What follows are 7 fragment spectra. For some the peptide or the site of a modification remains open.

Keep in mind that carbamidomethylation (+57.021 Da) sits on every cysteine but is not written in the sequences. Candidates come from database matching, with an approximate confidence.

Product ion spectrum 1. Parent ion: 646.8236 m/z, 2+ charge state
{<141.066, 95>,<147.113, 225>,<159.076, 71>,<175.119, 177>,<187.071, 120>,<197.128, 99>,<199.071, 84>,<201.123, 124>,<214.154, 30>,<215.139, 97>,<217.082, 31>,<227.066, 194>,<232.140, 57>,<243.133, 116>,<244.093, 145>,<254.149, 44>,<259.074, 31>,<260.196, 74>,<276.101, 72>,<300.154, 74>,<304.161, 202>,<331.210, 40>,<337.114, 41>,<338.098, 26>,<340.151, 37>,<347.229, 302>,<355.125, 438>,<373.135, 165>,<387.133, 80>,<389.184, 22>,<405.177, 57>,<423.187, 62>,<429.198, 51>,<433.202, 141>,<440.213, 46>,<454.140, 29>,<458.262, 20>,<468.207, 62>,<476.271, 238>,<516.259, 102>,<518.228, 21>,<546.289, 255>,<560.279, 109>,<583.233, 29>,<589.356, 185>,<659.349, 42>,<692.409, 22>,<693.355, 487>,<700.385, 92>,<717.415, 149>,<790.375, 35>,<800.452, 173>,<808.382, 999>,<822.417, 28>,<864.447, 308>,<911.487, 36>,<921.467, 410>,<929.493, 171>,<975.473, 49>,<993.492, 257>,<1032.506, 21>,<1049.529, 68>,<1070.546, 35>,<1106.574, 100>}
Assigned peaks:
mz,ion
147.113,y1
260.196,y2
347.229,y3
476.271,y4
589.356,y5
717.415,y6
864.447,y7
993.492,y8
1106.574,y9
187.071,b2
300.154,b3
429.198,b4
458.262,y4-H2O
700.385,y6-NH3
800.452,y7-CH4SO
929.493,y8-CH4SO
975.473,y8-H2O
159.076,a2
389.184,internal M(ox)QI
518.228,internal LEM(ox)Q
Top hit: ADLEM(ox)QIESLK
Estimated probability: 99%
Competing matches: none found
Mass error: -0.2 ppm

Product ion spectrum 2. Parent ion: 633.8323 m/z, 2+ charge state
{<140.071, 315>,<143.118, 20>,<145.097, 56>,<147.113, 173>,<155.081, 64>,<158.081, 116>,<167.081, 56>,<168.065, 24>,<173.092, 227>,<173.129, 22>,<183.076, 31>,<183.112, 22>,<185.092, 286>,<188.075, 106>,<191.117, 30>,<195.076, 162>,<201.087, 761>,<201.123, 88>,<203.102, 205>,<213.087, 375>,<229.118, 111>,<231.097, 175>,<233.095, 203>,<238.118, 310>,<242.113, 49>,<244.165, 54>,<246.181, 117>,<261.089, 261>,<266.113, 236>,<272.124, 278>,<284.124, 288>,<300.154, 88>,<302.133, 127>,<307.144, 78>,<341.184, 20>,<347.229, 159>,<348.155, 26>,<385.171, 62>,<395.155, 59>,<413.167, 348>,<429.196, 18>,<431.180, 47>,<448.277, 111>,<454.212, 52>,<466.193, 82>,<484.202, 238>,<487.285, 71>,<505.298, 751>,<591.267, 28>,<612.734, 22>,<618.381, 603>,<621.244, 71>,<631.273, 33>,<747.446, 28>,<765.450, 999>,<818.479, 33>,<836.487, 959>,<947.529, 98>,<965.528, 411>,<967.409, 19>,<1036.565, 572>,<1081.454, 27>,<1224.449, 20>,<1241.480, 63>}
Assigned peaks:
mz,ion
147.113,y1
246.181,y2
347.229,y3
448.277,y4
505.298,y5
618.381,y6
765.450,y7
836.487,y8
965.528,y9
1036.565,y10
231.097,b2
302.133,b3
431.180,b4
487.285,y5-H2O
747.446,y7-H2O
818.479,y8-H2O
213.087,b2-H2O
284.124,b3-H2O
413.167,b4-H2O
484.202,b5-H2O
631.273,b6-H2O
203.102,a2
145.097,internal TA-CO
155.081,internal TA-H2O
173.092,internal TA
173.129,internal TV-CO
183.076,internal AE-H2O
183.112,internal TV-H2O
201.087,internal AE
201.123,internal TV
272.124,internal AEA
348.155,internal EAF
Top hit: ETAEAFLGTTVK
Estimated probability: 99%
Competing matches: none found
Mass error: -0.2 ppm

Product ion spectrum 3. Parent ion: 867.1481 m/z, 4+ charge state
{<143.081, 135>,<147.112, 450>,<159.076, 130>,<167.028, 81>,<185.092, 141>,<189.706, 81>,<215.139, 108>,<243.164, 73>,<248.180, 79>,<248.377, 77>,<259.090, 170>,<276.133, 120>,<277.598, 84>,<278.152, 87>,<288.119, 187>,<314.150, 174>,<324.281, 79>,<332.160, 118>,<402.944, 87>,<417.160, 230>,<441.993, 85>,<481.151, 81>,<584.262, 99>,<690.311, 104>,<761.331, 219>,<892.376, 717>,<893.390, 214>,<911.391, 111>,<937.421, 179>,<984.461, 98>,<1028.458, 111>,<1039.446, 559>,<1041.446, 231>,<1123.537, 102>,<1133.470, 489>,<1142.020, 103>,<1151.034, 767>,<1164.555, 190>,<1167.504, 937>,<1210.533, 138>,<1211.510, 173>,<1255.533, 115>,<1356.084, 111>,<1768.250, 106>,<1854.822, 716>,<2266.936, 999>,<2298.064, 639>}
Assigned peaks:
mz,ion
147.112,y1
278.152,y2
1854.822,y17
984.461,y18²⁺
690.311,b5
761.331,b6
892.376,b7
1039.446,b8
1167.504,b9
584.262,b9²⁺
1356.084,b24²⁺
288.119,internal ESA
314.150,internal PSF-H2O
332.160,internal PSF
Top hit: FRCPEAMFQPSFLGMESAGIHETSYNSIMK
Estimated probability: 90%
Competing matches: none found
Mass error: -0.8 ppm

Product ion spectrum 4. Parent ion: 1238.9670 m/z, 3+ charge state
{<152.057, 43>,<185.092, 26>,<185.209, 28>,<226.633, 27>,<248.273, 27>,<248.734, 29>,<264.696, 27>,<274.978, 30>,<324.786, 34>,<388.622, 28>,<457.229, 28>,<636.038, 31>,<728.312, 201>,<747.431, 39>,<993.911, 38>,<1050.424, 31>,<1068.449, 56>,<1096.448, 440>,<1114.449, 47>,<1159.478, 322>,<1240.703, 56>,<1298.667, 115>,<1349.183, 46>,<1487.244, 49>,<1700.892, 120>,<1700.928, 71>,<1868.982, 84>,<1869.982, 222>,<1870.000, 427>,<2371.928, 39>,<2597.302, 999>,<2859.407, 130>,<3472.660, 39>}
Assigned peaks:
mz,ion
747.431,y7
1700.892,y16
1868.982,y18
1298.667,y25²⁺
Top hit: GSITSVQAIYVPADDLTDPAPATTFAHLDATTVLSR
Estimated probability: 60%
Competing matches: none found

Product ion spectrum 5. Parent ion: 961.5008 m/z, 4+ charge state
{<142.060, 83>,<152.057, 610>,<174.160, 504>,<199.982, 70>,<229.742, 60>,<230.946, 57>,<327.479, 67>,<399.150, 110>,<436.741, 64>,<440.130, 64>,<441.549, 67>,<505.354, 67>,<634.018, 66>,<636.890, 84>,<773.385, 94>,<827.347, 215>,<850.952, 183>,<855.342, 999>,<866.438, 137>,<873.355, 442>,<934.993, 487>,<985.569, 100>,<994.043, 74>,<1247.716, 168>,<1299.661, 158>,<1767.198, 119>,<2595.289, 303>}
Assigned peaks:
mz,ion
850.952,y16²⁺
934.993,y18²⁺
436.741,b9²⁺
985.569,b10
1247.716,b12
Top hit: KGSITSVQAIYVPADDLTDPAPATTFAHLDATTVLSR
Estimated probability: 60%
Competing matches: none found

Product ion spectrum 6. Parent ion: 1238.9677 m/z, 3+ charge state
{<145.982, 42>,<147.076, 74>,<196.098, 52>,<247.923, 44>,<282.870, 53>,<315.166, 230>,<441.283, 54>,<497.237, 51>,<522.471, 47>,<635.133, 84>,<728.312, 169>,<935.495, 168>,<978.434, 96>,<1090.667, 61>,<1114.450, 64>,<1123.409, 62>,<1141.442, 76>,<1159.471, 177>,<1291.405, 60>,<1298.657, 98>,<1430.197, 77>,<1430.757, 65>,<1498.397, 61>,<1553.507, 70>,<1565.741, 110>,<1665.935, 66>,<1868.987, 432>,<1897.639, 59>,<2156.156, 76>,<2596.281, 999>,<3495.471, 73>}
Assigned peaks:
mz,ion
1868.987,y18
2596.281,y25
1298.657,y25²⁺
315.166,internal SVQ
Top hit: GSITSVQAIYVPADDLTDPAPATTFAHLDATTVLSR
Estimated probability: 60%
Competing matches: none found

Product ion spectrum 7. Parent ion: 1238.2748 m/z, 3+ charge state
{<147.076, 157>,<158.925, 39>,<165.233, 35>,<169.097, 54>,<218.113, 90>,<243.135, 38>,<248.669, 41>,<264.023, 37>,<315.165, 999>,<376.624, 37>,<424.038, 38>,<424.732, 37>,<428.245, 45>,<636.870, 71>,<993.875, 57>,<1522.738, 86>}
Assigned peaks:
mz,ion
147.076,y1
218.113,y2
315.165,y3
428.245,y4
243.135,b2
169.097,internal PA
Top hit: EILGTAQSVGCTIDGQHPHDIIESIANGEIEIPAQ
Estimated probability: 60%
Competing matches: none found

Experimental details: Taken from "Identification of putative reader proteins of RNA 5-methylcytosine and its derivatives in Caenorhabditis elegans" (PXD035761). The sample was obtained from Caenorhabditis elegans. Protease for the digest: trypsin. MS/MS acquired on Q Exactive. The software merged each recognised isotope cluster into one peak at charge 1.